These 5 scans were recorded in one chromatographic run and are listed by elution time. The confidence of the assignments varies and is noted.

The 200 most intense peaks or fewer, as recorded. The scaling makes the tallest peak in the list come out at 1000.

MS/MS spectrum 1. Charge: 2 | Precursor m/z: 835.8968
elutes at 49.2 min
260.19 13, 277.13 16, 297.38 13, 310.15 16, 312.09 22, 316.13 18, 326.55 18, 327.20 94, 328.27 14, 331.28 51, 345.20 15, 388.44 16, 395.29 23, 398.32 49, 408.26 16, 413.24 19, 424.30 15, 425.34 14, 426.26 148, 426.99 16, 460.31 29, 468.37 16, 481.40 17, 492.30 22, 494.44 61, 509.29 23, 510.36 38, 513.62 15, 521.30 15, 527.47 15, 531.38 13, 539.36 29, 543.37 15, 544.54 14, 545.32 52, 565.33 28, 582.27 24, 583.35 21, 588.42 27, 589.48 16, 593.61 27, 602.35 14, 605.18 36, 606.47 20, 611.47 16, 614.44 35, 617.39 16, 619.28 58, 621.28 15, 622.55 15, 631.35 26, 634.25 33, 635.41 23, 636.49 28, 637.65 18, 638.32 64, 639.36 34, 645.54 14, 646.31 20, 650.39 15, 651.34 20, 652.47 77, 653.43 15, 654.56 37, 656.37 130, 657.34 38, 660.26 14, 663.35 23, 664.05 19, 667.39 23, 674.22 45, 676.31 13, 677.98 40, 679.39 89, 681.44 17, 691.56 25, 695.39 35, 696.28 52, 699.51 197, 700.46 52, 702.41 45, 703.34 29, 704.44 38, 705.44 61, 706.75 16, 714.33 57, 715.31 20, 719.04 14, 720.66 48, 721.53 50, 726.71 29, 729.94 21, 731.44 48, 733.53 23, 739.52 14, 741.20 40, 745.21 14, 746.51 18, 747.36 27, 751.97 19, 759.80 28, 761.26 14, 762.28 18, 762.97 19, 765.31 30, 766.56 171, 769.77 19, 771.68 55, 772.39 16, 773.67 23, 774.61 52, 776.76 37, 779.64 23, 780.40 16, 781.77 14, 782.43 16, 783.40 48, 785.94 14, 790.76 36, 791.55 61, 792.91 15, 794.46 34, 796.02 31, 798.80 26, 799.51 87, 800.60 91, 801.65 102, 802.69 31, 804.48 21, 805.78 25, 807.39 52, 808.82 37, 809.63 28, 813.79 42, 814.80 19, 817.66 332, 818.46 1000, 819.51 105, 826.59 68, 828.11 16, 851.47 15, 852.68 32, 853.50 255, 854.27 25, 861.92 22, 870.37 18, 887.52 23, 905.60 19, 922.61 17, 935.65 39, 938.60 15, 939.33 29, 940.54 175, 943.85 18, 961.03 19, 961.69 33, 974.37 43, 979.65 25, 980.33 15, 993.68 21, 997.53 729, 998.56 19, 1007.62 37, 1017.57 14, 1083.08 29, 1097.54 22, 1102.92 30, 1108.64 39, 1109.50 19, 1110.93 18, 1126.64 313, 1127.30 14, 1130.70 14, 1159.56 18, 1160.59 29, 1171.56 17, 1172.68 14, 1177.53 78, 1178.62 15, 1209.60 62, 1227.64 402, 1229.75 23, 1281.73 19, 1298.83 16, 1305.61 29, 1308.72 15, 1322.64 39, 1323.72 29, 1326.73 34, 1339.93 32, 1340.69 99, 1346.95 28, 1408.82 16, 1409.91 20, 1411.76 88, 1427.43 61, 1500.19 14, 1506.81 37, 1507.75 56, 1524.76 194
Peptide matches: {"(cam)-GETVTEGSSSNAYAIK": "65%", "another sequence or form": "35%"}
Interpreted peaks:
331.28,y3
494.44,y4
565.33,y5
679.39,y6
766.56,y7
853.50,y8
940.54,y9
997.53,y10
1126.64,y11
1227.64,y12
1326.73,y13
545.32,b5
731.44,b7
818.46,b8
1177.53,b12
1340.69,b13
1411.76,b14
1524.76,b15
979.65,y10-18
1108.64,y11-18
1209.60,y12-18
327.20,b3-18
426.26,b4-18
656.37,b6-18
887.52,b9-18
1160.59,b12-17
1322.64,b13-18
1506.81,b15-18
1507.75,b15-17
657.34,b6-18 iso1
819.51,b8 iso1
998.56,y10 iso1
1109.50,y11-18 iso1
1178.62,b12 iso1
1323.72,b13-18 iso1

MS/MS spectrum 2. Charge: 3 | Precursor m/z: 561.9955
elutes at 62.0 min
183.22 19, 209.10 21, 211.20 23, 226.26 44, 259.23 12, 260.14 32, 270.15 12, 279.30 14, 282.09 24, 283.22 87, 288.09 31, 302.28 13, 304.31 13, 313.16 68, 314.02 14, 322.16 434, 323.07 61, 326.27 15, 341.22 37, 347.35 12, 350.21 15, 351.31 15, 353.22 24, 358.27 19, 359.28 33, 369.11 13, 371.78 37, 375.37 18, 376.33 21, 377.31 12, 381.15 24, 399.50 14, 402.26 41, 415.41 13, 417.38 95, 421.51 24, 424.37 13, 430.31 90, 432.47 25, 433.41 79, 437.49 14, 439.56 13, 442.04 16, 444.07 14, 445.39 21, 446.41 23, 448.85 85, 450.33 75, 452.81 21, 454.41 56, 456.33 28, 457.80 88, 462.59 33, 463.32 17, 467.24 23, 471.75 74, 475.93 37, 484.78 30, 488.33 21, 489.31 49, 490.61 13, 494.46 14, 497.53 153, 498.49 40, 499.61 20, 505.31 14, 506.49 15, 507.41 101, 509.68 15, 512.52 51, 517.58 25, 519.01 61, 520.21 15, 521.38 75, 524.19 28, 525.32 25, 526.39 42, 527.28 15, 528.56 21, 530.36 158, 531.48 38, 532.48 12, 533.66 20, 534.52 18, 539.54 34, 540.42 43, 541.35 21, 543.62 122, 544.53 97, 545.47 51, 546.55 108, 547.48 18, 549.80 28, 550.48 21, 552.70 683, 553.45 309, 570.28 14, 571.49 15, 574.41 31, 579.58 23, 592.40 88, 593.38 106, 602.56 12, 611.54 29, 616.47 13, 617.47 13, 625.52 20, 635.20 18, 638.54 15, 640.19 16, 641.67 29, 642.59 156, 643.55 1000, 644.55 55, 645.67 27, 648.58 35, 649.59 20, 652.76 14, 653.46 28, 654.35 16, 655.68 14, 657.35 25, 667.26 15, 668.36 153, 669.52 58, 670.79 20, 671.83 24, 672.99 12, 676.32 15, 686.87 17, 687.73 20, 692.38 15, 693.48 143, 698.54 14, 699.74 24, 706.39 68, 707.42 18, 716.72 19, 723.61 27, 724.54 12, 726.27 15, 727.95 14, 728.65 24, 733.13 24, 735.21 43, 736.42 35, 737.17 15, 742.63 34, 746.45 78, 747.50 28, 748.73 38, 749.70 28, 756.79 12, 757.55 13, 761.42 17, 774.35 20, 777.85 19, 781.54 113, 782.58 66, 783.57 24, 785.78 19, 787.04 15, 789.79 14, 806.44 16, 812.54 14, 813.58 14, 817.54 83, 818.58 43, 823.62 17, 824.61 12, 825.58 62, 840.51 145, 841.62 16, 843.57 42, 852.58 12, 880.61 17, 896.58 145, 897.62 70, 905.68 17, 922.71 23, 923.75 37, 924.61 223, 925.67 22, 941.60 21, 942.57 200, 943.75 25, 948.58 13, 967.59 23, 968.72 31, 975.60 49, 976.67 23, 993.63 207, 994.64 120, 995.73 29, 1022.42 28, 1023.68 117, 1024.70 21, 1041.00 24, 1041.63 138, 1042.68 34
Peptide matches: {"EGYLEK(+8)DVVPIAAK(+8)K(+8)": "99%"}
PTMs: a heavy SILAC label on K6, a heavy SILAC label on K14 and a heavy SILAC label on K15 | Calculated monoisotopic mass: 1682.9669 Da
Interpreted peaks:
433.41,y4
546.55,y5
643.55,y6
742.63,y7
668.36,y12^2+
592.40,b5
843.57,b7
942.57,b8
1041.63,b9
924.61,b8-18
1023.68,b9-18
322.16,a3
547.48,y5 iso1
644.55,y6 iso1
925.67,b8-18 iso1
943.75,b8 iso1
1024.70,b9-18 iso1
1042.68,b9 iso1

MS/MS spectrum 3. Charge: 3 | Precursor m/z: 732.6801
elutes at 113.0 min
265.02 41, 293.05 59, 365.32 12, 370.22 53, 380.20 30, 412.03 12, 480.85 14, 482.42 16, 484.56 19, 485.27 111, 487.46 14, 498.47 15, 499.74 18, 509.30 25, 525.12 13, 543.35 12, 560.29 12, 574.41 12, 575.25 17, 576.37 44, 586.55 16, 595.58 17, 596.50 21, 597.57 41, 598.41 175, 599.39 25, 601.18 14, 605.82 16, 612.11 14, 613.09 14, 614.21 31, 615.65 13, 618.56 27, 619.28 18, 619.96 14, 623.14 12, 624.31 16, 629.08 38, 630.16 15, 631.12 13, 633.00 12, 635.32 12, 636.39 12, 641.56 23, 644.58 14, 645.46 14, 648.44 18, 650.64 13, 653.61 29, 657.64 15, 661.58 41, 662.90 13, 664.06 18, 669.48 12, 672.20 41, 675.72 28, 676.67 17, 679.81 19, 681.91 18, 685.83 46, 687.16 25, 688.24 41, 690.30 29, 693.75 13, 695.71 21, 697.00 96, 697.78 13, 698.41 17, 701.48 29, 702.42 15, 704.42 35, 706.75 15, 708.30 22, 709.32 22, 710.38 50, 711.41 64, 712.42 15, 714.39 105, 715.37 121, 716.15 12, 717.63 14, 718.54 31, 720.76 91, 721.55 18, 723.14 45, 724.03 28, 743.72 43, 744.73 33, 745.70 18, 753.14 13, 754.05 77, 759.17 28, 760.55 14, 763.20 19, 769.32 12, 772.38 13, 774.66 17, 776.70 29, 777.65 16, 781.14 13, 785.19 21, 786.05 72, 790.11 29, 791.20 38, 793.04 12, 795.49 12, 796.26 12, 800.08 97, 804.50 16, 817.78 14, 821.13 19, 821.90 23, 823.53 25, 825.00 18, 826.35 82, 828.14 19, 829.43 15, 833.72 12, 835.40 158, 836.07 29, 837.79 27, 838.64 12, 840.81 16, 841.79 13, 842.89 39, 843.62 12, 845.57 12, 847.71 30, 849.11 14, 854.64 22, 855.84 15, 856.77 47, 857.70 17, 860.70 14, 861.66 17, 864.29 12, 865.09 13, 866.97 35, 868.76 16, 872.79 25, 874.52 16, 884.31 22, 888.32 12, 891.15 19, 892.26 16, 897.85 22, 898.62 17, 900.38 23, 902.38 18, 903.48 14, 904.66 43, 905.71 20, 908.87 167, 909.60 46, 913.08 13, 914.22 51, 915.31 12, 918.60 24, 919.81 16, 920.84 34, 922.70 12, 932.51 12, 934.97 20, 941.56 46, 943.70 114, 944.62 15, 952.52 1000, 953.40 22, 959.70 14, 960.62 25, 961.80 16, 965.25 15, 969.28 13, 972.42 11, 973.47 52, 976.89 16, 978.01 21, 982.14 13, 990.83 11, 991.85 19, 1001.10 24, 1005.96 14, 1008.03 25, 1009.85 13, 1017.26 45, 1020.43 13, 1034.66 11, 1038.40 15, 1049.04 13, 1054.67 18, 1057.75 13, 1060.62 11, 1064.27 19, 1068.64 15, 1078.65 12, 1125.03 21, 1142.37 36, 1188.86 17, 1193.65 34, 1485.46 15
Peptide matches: {"YESFYNSDK(+8)LDDILDQGR(+10)": "99%"}
PTMs: a heavy SILAC label on K9 and a heavy SILAC label on R18 | Calculated monoisotopic mass: 2195.0138 Da
Interpreted peaks:
370.22,y3
485.27,y4
598.41,y5
711.41,y6
826.35,y7
941.56,y8
697.00,y12^2+
754.05,y13^2+
835.40,y14^2+
908.87,y15^2+
952.52,y16^2+
293.05,b2
380.20,b3
690.30,b5
1142.37,b9
685.83,b11^2+
800.08,b13^2+
978.01,b16^2+
943.70,y16-18^2+
509.30,b4-18
599.39,y5 iso1
712.42,y6 iso1

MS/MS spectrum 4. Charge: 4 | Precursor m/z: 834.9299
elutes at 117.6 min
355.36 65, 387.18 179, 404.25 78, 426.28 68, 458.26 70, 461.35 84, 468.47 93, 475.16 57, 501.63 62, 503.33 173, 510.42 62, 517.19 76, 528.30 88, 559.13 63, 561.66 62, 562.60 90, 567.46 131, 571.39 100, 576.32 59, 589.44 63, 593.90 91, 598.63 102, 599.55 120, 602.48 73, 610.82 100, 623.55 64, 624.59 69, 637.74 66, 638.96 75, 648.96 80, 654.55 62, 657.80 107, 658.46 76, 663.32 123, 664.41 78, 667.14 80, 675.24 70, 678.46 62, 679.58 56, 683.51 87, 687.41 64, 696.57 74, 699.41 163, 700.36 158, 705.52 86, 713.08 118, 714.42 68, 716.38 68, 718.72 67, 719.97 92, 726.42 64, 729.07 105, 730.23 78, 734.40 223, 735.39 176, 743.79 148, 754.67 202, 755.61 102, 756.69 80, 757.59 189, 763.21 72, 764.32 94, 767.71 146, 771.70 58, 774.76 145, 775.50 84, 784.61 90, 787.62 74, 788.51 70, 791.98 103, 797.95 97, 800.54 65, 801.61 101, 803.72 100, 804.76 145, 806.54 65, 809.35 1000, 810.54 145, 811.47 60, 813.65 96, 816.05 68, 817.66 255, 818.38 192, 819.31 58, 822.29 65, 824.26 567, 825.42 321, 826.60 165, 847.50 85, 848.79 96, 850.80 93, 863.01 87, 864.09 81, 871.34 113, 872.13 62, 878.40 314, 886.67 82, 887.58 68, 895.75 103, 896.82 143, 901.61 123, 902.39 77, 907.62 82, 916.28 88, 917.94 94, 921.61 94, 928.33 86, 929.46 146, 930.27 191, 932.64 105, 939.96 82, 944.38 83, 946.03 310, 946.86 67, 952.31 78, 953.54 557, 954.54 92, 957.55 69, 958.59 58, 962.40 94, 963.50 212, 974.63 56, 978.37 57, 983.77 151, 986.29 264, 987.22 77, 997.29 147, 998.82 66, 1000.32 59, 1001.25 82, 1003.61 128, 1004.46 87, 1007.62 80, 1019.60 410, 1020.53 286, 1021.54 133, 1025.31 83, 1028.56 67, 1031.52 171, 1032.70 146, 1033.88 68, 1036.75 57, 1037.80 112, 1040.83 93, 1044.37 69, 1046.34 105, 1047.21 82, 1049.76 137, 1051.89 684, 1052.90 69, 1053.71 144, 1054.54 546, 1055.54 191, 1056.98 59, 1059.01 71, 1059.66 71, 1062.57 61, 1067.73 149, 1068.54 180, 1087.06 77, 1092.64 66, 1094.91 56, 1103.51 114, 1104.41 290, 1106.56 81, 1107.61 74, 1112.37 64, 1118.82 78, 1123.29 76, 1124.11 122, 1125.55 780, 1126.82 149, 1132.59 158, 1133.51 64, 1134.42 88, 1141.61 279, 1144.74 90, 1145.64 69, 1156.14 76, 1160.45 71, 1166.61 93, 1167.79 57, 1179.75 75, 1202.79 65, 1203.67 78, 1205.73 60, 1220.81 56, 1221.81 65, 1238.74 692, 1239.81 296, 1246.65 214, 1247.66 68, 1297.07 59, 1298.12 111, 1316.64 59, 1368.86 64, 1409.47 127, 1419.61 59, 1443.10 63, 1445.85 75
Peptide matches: {"(cam)-KGFIPVNDKFETNVPNIYAIGDIATSHYR": "55%", "K(cam)GFIPVNDKFETNVPNIYAIGDIATSHYR": "5%", "another sequence or form": "40%"}
The doubt is over which residue is modified.
Interpreted peaks (top candidate):
475.16,y3
663.32,y5
734.40,y6
847.50,y7
962.40,y8
1019.60,y9
1132.59,y10
895.75,y16^2+
503.33,b4
699.41,b6
824.26,b14^2+
929.46,b16^2+
986.29,b17^2+
1067.73,y19^2+ or b18^2+
1020.53,y9 iso1
1133.51,y10 iso1

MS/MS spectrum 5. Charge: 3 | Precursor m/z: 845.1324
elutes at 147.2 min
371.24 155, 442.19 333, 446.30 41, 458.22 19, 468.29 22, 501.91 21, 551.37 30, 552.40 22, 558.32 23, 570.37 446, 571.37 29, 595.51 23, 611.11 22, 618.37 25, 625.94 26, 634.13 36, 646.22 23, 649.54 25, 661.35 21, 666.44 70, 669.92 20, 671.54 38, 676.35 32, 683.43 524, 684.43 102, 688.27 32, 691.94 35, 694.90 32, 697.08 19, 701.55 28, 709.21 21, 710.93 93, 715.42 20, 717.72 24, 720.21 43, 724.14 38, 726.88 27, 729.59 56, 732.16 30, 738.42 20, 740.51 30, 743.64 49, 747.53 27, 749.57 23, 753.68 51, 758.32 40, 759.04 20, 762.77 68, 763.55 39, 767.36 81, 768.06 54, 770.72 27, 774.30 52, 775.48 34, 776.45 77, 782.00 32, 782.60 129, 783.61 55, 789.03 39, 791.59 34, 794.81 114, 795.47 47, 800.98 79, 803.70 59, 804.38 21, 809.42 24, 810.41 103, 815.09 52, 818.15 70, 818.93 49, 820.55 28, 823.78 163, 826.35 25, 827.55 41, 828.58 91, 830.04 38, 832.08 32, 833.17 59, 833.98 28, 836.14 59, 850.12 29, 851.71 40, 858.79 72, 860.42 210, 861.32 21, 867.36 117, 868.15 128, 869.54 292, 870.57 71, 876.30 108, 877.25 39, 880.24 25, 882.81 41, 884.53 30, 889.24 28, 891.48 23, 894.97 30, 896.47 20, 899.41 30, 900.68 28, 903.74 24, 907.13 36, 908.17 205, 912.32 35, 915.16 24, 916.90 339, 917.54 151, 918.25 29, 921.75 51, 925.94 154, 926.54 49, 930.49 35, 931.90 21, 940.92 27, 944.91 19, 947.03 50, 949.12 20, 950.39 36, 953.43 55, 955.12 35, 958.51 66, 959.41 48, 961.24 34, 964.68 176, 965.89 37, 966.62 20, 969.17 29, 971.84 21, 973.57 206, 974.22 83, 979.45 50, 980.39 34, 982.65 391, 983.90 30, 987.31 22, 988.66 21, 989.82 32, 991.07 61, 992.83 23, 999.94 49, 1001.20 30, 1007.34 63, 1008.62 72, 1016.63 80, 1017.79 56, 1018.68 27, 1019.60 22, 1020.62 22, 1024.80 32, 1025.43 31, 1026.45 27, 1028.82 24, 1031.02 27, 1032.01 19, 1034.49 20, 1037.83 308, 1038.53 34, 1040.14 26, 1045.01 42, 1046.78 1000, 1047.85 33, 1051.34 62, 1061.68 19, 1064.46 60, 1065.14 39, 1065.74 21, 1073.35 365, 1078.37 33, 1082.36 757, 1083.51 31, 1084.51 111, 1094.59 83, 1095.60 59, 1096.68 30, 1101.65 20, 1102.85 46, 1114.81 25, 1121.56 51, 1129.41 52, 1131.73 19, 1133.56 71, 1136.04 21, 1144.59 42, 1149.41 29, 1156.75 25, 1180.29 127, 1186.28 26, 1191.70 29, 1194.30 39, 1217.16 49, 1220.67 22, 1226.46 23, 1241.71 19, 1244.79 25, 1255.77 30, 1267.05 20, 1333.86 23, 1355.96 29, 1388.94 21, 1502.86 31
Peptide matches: none found

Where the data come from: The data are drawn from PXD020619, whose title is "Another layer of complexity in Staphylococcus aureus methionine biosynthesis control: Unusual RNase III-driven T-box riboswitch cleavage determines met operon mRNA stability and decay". The sample is from Staphylococcus aureus subsp. aureus str. Newman. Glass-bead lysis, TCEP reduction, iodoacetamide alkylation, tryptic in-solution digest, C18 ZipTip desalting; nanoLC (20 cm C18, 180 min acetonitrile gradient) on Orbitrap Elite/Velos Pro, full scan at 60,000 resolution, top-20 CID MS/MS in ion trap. Protein cleavage by trypsin. Fragmentation type: CID. Fragment masses are of low resolution, good to about 0.5 m/z.